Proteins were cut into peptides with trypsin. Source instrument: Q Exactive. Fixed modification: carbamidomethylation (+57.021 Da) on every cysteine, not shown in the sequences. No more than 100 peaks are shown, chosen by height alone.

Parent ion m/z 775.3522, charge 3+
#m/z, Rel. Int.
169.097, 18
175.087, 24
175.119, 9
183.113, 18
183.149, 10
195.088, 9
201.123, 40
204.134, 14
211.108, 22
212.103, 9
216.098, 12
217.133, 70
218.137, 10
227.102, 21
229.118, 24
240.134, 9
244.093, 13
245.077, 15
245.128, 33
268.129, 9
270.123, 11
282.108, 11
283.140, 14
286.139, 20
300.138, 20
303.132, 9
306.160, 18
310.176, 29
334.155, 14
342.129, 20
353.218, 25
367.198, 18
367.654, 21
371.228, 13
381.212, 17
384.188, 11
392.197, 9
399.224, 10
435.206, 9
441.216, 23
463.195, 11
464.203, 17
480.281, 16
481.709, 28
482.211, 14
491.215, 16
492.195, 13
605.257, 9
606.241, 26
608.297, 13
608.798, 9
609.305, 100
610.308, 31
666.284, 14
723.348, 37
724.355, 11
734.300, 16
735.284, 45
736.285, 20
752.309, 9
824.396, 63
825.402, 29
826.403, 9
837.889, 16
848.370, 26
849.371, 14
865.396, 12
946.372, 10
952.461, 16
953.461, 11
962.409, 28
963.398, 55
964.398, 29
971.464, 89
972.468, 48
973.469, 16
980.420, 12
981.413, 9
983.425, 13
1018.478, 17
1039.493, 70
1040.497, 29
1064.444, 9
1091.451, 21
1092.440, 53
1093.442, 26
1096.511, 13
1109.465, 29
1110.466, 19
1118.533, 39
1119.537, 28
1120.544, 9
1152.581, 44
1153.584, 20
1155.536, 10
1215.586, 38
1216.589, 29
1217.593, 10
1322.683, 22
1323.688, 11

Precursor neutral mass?
First m/z − 1.00728, then × 3: 2323.035 Da.

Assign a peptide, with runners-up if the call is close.
QWGHNELDEPFFTNPAMYK
Est. probability: 0.99

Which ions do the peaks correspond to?
* 310.176 = y2
* 441.216 = y3
* 609.305 = y5
* 723.348 = y6
* 824.396 = y7
* 971.464 = y8
* 1118.533 = y9
* 1215.586 = y10
* 608.297 = y10²⁺
* 752.309 = b6
* 865.396 = b7
* 980.420 = b8
* 1109.465 = b9
* 491.215 = b4-H2O
* 492.195 = b4-NH3
* 605.257 = b5-H2O
* 606.241 = b5-NH3
* 303.132 = b5-H2O²⁺
* 734.300 = b6-H2O
* 735.284 = b6-NH3
* 367.654 = b6-H2O²⁺
* 848.370 = b7-NH3
* 962.409 = b8-H2O
* 963.398 = b8-NH3
* 481.709 = b8-H2O²⁺
* 1091.451 = b9-H2O
* 1092.440 = b9-NH3
* 169.097 = internal-PA
* 195.088 = internal-GH
* 212.103 = internal-NP
* 216.098 = internal-TN
* 217.133 = internal-PF-CO
* 227.102 = internal-EP
* 244.093 = internal-NE
* 245.077 = internal-DE
* 245.128 = internal-PF
* 283.140 = internal-NPA
* 300.138 = internal-PAM
* 342.129 = internal-DEP
* 384.188 = internal-TNPA
* 392.197 = internal-PFF
* 218.137 = internal-PF-CO 13C
* 482.211 = b8-H2O²⁺ 13C
* 608.798 = y10²⁺ 13C
* 610.308 = y5 13C
* 724.355 = y6 13C
* 736.285 = b6-NH3 13C
* 825.402 = y7 13C
* 826.403 = y7 13C2
* 849.371 = b7-NH3 13C
* 964.398 = b8-NH3 13C
* 972.468 = y8 13C
* 973.469 = y8 13C2
* 1093.442 = b9-NH3 13C
* 1110.466 = b9 13C
* 1119.537 = y9 13C
* 1120.544 = y9 13C2
* 1216.589 = y10 13C
* 1217.593 = y10 13C2
Probably mixed in: EVGLLSDEVELYGK [z=2] - y2 204.134, b2 229.118, b3 286.139, y3 367.198, b4 399.224, y4 480.281, y8 952.461, y9 1039.493, y10 1152.581, y12 1322.683